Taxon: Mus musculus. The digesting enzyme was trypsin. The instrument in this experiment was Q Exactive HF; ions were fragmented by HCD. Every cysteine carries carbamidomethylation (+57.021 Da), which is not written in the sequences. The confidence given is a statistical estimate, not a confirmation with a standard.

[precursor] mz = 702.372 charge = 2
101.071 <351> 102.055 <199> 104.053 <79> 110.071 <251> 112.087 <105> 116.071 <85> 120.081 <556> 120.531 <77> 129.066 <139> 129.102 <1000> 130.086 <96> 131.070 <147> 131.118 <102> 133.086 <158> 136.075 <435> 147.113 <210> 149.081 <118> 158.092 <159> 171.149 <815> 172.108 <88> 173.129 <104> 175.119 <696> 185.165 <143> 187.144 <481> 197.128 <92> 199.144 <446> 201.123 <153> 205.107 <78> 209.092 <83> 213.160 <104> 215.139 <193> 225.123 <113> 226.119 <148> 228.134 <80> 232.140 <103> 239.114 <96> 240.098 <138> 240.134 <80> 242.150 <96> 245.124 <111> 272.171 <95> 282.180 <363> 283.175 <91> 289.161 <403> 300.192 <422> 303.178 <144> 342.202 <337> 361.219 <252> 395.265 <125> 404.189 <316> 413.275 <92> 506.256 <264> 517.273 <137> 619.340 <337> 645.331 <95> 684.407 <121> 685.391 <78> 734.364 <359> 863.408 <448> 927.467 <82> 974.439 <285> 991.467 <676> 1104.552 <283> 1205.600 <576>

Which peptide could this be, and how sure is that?
VVTLQEDITTER 99%

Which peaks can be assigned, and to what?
[(171.15, "a2"), (175.12, "y1"), (991.47, "y8"), (1205.60, "y10"), (187.14, "TL-CO internal"), (863.41, "y7"), (199.14, "b2"), (300.19, "b3"), (282.18, "b3-H2O"), (734.36, "y6"), (101.07, "Q immonium"), (619.34, "y5"), (974.44, "y8-NH3"), (1104.55, "y9"), (506.26, "y4"), (102.06, "E immonium"), (215.14, "TL internal"), (158.09, "y1-NH3"), (201.12, "VT internal"), (395.27, "b4-H2O"), (112.09, "R-NH3 immonium"), (173.13, "VT-CO internal"), (242.15, "LQ internal"), (197.13, "TL-H2O internal"), (413.28, "b4")]

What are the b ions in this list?
b2, b3 and b4.